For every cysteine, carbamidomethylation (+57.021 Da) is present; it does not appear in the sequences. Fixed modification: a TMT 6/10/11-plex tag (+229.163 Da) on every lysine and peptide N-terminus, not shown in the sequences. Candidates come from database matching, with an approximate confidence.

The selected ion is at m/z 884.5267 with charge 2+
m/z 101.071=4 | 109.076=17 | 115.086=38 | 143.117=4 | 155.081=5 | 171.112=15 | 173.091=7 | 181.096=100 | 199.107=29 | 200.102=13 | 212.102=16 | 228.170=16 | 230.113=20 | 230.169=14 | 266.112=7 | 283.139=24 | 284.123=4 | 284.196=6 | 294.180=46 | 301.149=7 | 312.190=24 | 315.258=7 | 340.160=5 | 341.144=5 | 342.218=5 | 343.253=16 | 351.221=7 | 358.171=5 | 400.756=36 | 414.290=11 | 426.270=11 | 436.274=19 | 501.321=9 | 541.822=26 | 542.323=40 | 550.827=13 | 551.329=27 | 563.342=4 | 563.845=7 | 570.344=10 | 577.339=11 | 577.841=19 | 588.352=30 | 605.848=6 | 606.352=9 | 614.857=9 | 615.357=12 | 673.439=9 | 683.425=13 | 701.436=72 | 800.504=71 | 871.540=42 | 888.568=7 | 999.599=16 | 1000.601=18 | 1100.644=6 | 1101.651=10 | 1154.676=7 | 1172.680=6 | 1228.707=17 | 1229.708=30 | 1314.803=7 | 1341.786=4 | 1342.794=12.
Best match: IASSIVAQTAGIPTLP
Confidence in the match: 99%
Not ruled out: -
Modifications: only the fixed ones
Chemical formula: C77[13C]4H139N18[15N]O24
Monoisotopic mass: 1767.0345 Da
Precursor mass error: +2.5 ppm
Share of listed intensity explained: 42%
Cleavages seen: 11 of 15
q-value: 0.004
Protein's organism: Mus musculus
Measured neutral mass: 1767.039 Da
Peptide ends: one end was not made by the enzyme
Order not shown by the fragments: A10-G11, P13-P16
Fragment assignments: 101.071 = Q immonium, 212.102 = int(TAG-H2O), 230.113 = int(TAG), 230.169 = cleaved tag, 283.139 = int(AQT-H2O), 284.196 = int(IVA), 301.149 = int(AQT), 312.190 = y3-H2O, 315.258 = a1, 343.253 = b1, 358.171 = int(QTAG), 414.290 = b2, 501.321 = b3, 570.344 = b4-H2O, 588.352 = b4, 673.439 = a5, 683.425 = b5-H2O, 701.436 = b5, 800.504 = b6, 871.540 = b7, 999.599 = b8, 1000.601 = b8 iso1, 1100.644 = b9, 1228.707 = b11, 1341.786 = b12

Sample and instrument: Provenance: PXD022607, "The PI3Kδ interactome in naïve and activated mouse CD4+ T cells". Species: Mus musculus. Proteolysis: trypsin. The peptide ions were fragmented by HCD; the mass spectrometer was Q Exactive Plus.